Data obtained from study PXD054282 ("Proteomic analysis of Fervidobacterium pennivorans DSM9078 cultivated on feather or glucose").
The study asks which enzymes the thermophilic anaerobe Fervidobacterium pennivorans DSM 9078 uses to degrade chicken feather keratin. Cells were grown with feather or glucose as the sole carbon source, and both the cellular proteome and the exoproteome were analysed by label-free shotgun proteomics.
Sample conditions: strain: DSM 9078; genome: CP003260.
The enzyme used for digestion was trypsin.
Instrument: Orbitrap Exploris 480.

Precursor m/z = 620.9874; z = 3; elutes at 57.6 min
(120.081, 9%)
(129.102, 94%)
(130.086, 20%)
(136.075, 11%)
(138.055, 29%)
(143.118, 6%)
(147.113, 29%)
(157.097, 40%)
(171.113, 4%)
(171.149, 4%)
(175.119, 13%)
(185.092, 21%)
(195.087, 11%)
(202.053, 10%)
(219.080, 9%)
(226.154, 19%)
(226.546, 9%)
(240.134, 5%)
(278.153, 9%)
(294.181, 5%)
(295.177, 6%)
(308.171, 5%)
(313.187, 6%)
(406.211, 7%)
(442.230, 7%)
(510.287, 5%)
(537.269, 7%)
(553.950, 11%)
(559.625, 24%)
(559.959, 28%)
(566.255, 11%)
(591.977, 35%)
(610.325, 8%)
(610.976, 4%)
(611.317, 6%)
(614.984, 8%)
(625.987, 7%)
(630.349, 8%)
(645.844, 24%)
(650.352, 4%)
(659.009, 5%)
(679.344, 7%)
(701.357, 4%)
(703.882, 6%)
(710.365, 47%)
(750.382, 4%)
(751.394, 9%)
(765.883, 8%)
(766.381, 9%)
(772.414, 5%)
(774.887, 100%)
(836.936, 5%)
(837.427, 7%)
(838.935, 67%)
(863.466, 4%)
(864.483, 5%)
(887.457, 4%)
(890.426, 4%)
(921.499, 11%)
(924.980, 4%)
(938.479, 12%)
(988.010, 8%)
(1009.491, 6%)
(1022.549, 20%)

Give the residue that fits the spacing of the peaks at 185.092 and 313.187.
That is a gap of 128.095, so it matches lysine (K) (residue mass 128.095).

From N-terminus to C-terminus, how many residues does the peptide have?
Number of residues: 16.

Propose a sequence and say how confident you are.
SPKEEAAERLETMLTR
Estimated confidence: 99%

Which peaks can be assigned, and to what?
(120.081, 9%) n/a
(129.102, 94%) n/a
(130.086, 20%) n/a
(136.075, 11%) n/a
(138.055, 29%) n/a
(143.118, 6%) n/a
(147.113, 29%) n/a
(157.097, 40%) b3^2+
(171.113, 4%) n/a
(171.149, 4%) n/a
(175.119, 13%) y1
(185.092, 21%) b2
(195.087, 11%) n/a
(202.053, 10%) n/a
(219.080, 9%) n/a
(226.154, 19%) int PK
(226.546, 9%) n/a
(240.134, 5%) n/a
(278.153, 9%) n/a
(294.181, 5%) n/a
(295.177, 6%) b3-18
(308.171, 5%) n/a
(313.187, 6%) b3
(406.211, 7%) n/a
(442.230, 7%) b4
(510.287, 5%) y8^2+
(537.269, 7%) n/a
(553.950, 11%) n/a
(559.625, 24%) y14^3+
(559.959, 28%) y14^3+ iso1
(566.255, 11%) n/a
(591.977, 35%) y15^3+
(610.325, 8%) y10^2+
(610.976, 4%) n/a
(611.317, 6%) n/a
(614.984, 8%) prec-18^3+
(625.987, 7%) n/a
(630.349, 8%) n/a
(645.844, 24%) y11^2+
(650.352, 4%) n/a
(659.009, 5%) n/a
(679.344, 7%) n/a
(701.357, 4%) y12-18^2+
(703.882, 6%) n/a
(710.365, 47%) y12^2+
(750.382, 4%) y6
(751.394, 9%) n/a
(765.883, 8%) y13-18^2+
(766.381, 9%) y13-17^2+
(772.414, 5%) n/a
(774.887, 100%) y13^2+
(836.936, 5%) n/a
(837.427, 7%) n/a
(838.935, 67%) y14^2+
(863.466, 4%) y7
(864.483, 5%) n/a
(887.457, 4%) y15^2+
(890.426, 4%) n/a
(921.499, 11%) n/a
(924.980, 4%) n/a
(938.479, 12%) n/a
(988.010, 8%) n/a
(1009.491, 6%) n/a
(1022.549, 20%) n/a